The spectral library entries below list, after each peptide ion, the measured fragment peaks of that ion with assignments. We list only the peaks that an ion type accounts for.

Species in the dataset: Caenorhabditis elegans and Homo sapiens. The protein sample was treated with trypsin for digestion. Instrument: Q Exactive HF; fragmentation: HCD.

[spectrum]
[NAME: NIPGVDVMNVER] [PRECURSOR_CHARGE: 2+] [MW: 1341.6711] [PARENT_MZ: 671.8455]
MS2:
- 127.087 | 5.5 <internal-PG-CO>
- 155.082 | 45.6 <internal-PG>
- 175.119 | 15.1 <y1>
- 200.140 | 100.0 <a2>
- 228.135 | 13.2 <b2>
- 254.150 | 17.3 <internal-PGV>
- 304.163 | 3.0 <y2>
- 369.177 | 26.6 <internal-PGVD>
- 386.203 | 1.6 <y3-NH3>
- 403.229 | 3.2 <y3>
- 468.247 | 5.6 <internal-PGVDV>
- 517.273 | 10.0 <y4>
- 549.275 | 2.0 <y10-H2O^2>
- 558.280 | 42.2 <y10^2>
- 599.283 | 1.7 <internal-PGVDVM>
- 648.315 | 25.6 <y5>
- 747.383 | 32.2 <y6>
- 862.410 | 39.3 <y7>
- 961.478 | 14.6 <y8>
- 1018.499 | 42.6 <y9>
- 1098.527 | 2.7 <y10-NH3>
- 1115.553 | 74.1 <y10>
Assignment confidence: 0.99

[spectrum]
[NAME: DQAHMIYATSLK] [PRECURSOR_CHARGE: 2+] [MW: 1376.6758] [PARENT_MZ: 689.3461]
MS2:
- 101.071 | 17.4 <immonium Q>
- 110.072 | 91.4 <immonium H>
- 129.102 | 88.9 <y1-H2O>
- 130.087 | 51.8 <y1-NH3>
- 136.076 | 56.3 <immonium Y>
- 147.113 | 100.0 <y1>
- 183.113 | 22.0 <internal-SL-H2O>
- 201.123 | 40.8 <internal-SL>
- 209.105 | 17.7 <internal-AH>
- 244.093 | 58.4 <b2>
- 260.196 | 31.0 <y2>
- 347.228 | 15.6 <y3>
- 424.194 | 21.5 <a4>
- 452.190 | 26.9 <b4>
- 532.287 | 26.6 <y9^2>
- 583.227 | 30.6 <b5>
- 682.380 | 20.5 <y6>
- 696.312 | 26.5 <b6>
- 795.461 | 23.6 <y7>
- 859.381 | 15.5 <b7>
- 926.498 | 27.4 <y8>
Assignment confidence: 0.99

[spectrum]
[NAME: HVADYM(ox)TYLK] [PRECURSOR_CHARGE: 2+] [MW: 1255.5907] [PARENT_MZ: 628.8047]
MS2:
- 110.072 | 85.7 <immonium H>
- 129.102 | 15.4 <y1-H2O>
- 130.086 | 12.1 <y1-NH3>
- 136.076 | 34.4 <immonium Y>
- 147.113 | 22.0 <y1>
- 209.140 | 100.0 <a2>
- 237.135 | 50.5 <b2>
- 260.197 | 14.1 <y2>
- 265.118 | 2.4 <internal-TY>
- 290.161 | 8.9 <b3-H2O>
- 308.173 | 4.0 <b3>
- 350.135 | 4.4 <internal-ADY>
- 367.151 | 4.8 <b6^2>
- 408.671 | 3.2 <b7-H2O^2>
- 417.675 | 2.5 <b7^2>
- 423.198 | 6.2 <b4>
- 423.261 | 5.7 <y3>
- 524.308 | 4.6 <y4>
- 558.265 | 3.7 <a5>
- 586.263 | 8.2 <b5>
- 596.806 | 3.8 <precursor-CH4SO^2>
- 607.344 | 2.9 <y5-CH4SO>
- 733.300 | 5.0 <b6>
- 816.336 | 5.2 <b7-H2O>
- 949.427 | 2.3 <y7>
- 956.472 | 15.1 <y8-CH4SO>
- 1020.471 | 9.8 <y8>
- 1055.546 | 6.3 <y9-CH4SO>
- 1119.540 | 4.6 <y9>
Assignment confidence: 0.99